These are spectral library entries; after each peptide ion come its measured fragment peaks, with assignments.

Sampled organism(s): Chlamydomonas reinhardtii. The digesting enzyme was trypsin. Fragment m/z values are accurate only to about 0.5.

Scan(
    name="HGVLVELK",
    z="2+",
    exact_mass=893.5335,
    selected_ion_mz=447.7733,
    mass_to_charge=np.array([129.11, 130.13, 147.05, 175.12, 195.06, 197.18, 227.19, 242.16, 243.21, 244.13, 245.14, 256.17, 257.13, 260.19, 261.16, 266.11, 274.23, 276.15, 290.71, 294.12, 295.85, 307.12, 343.12, 347.36, 359.86, 360.84, 371.28, 389.32, 391.56, 395.99, 397.91, 398.85, 400.30, 405.36, 407.32, 409.35, 412.20, 413.23, 414.22, 416.36, 417.31, 418.22, 421.18, 426.92, 428.56, 429.22, 430.13, 431.12, 432.12, 434.40, 435.36, 436.28, 437.57, 438.56, 439.31, 440.33, 441.26, 466.02, 474.97, 478.42, 488.34, 498.69, 506.30, 507.29, 508.32, 509.33, 513.99, 520.13, 522.28, 524.21, 527.46, 528.33, 531.61, 536.37, 537.43, 580.15, 582.23, 583.26, 590.31, 591.44, 600.07, 601.43, 602.38, 607.31, 617.37, 618.38, 621.41, 622.38, 635.40, 636.34, 697.38, 700.53, 701.48, 720.48, 730.43, 748.47, 749.47, 757.57, 758.53, 766.50]),
    ab=np.array([5, 4, 10, 10, 14, 2, 3, 10, 4, 8, 6, 4, 5, 67, 8, 2, 3, 6, 3, 10, 3, 2, 2, 2, 9, 2, 3, 4, 3, 4, 4, 2, 6, 2, 7, 5, 4, 5, 3, 18, 4, 6, 6, 3, 6, 3, 24, 29, 6, 2, 5, 4, 4, 30, 35, 3, 3, 8, 7, 2, 4, 2, 14, 4, 9, 5, 5, 4, 2, 3, 2, 4, 5, 3, 2, 6, 2, 3, 3, 2, 2, 15, 6, 6, 6, 3, 3, 2, 100, 31, 5, 16, 5, 4, 2, 26, 10, 36, 16, 3]),
    label=["y1-H2O", "", "y1", "", "b2", "", "", "y2-H2O", "", "", "", "", "", "y2", "", "", "", "b3-H2O", "", "b3", "", "", "", "", "", "", "y3-H2O", "", "", "", "", "", "", "", "b4", "", "", "", "", "", "", "", "", "", "", "", "", "", "", "", "", "", "", "p-H2O 2+", "", "", "", "", "", "", "", "", "b5", "b5 M+1", "", "", "", "", "", "", "", "", "", "", "", "", "", "", "", "", "", "y5", "y5 M+1", "", "b6-H2O", "b6-H2O M+1", "", "", "b6", "b6 M+1", "", "y6", "y6 M+1", "", "b7-H2O", "b7", "b7 M+1", "y7", "y7 M+1", ""]
)
Assignment confidence: 0.99